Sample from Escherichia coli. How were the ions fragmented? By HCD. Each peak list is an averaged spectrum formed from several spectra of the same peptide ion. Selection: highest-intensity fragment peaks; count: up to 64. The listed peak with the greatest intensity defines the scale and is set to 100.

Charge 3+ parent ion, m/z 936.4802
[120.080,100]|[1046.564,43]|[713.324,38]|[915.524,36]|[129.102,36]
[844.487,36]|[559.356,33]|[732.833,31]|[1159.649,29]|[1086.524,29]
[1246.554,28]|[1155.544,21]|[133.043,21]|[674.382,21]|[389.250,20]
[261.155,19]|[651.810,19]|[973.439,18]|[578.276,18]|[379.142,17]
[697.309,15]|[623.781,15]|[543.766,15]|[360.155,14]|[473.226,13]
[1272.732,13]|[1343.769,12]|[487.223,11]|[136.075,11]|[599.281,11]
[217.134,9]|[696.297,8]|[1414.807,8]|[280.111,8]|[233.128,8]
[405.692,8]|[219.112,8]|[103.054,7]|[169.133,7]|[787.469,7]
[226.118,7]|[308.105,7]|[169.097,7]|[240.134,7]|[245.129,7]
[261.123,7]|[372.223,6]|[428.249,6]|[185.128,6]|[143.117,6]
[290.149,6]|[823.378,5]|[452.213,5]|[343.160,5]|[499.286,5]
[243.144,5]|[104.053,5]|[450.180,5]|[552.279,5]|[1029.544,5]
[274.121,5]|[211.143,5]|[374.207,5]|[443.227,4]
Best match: FPDPAANPYLC[Carbamidomethyl]FAALLMAGLDGIKNK
Match confidence: 65%
Competing matches: PFDPAANPYLC[Carbamidomethyl]FAALLMAGLDGIKNK, probability 30%
The peaks leave doubt about the order of one residue pair.
What each peak is (best match):
261.155	y2+ +NK
389.250	y3+ +K
559.356	y5+ +GI
674.382	y6+ +D
787.469	y7+ +L
844.487	y8+ +G
915.524	y9+ +A
1046.564	y10+ +M
1159.649	y11+ +L
1272.732	y12+ +L
1343.769	y13+ +A
1414.807	y14+ +A
245.129	b2+ +FP
360.155	b3+ +D
599.281	b6+ +PAA
713.324	b7+ +N
973.439	b9+ +PY
1086.524	b10+ +L
1246.554	b11+ +C[Carbamidomethyl]
129.102	y1-H2O+
243.144	y2-H2O+
372.223	y3-NH3+
1029.544	y10-NH3+
696.297	b7-NH3+
217.134	a2+
169.097	internal PA
185.128	internal AL
219.112	internal FA
233.128	internal PY-CO
240.134	internal PAA
261.123	internal PY
274.121	internal LC[Carbamidomethyl]
280.111	internal C[Carbamidomethyl]F-CO
290.149	internal FAA
308.105	internal C[Carbamidomethyl]F
343.160	internal GLDG
374.207	internal PYL
379.142	internal C[Carbamidomethyl]FA
450.180	internal C[Carbamidomethyl]FAA
452.213	internal PDPAA
104.053	Imm-M
120.080	Imm-F
133.043	Imm-C(cam)
136.075	Imm-Y